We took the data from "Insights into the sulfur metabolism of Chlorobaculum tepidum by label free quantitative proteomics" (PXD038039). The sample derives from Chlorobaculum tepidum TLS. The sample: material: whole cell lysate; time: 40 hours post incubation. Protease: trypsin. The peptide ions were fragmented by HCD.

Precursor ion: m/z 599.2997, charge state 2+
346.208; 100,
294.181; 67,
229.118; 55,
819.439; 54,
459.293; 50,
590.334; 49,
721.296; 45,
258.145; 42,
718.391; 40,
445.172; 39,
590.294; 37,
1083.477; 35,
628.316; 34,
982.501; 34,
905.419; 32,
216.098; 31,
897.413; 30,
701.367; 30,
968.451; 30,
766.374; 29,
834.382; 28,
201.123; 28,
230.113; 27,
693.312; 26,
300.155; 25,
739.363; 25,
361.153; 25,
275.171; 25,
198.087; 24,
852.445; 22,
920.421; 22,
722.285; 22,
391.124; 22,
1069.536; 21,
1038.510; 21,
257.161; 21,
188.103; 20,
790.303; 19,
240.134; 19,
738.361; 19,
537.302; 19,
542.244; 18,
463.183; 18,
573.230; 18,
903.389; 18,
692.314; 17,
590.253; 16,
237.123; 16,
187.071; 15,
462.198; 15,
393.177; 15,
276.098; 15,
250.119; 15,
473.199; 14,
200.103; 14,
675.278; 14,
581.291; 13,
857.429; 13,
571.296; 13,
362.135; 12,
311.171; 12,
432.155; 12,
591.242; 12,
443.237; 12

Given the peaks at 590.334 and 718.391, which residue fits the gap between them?
For a gap of 128.057, the match is glutamine (Q), with residue mass 128.059.

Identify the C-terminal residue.
K, that is, lysine.

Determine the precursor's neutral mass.
M = (m/z − 1.00728) × 2 = 1196.585 Da.

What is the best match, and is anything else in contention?
* QSYTQMIAQK: almost certain

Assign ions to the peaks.
275.171: y_2 | 346.208: y_3 | 459.293: y_4 | 590.334: y_5 | 718.391: y_6 | 819.439: y_7 | 982.501: y_8 | 1069.536: y_9 | 216.098: b_2 | 257.161: y_2-H2O | 258.145: y_2-NH3 | 701.367: y_6-NH3 | 198.087: b_2-H2O | 361.153: b_3-H2O | 362.135: b_3-NH3 | 462.198: b_4-H2O | 463.183: b_4-NH3 | 590.253: b_5-H2O | 591.242: b_5-NH3 | 721.296: b_6-H2O | 722.285: b_6-NH3 | 834.382: b_7-H2O | 905.419: b_8-H2O | 188.103: a_2 | 590.294: p-H2O++ | 200.103: int(AQ) | 230.113: int(TQ) | 393.177: int(YTQ)

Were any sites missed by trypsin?
No, none.

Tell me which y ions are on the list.
y2, y3, y4, y5, y6, y7, y8 and y9.

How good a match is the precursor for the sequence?
The calculated m/z comes out at 599.3003, for an error of -0.9 ppm.